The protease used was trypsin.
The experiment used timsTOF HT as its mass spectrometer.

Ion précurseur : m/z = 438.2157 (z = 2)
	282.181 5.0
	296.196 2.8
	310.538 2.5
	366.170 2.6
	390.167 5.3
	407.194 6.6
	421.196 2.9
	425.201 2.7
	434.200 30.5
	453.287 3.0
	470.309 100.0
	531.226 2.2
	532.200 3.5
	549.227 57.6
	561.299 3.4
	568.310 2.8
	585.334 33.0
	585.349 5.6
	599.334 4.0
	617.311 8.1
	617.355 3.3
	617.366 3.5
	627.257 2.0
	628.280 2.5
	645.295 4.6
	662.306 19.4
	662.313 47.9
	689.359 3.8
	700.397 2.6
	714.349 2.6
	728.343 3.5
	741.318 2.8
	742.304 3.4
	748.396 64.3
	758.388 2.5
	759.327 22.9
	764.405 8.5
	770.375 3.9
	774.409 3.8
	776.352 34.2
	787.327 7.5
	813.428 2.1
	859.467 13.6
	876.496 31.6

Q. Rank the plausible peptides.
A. VNLDSDGR
Estimated confidence: 0.98

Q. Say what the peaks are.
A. 425.201 b4-NH3, 434.200 y4, 531.226 y5-H2O, 532.200 y5-NH3, 549.227 y5, 627.257 b6-NH3, 645.295 y6-NH3, 662.313 y6, 759.327 y7-NH3, 776.352 y7
Probable second peptide in the scan: KYDPVVR [z=2] - 407.194 b3, 470.309 y4, 585.334 y5, 748.396 y6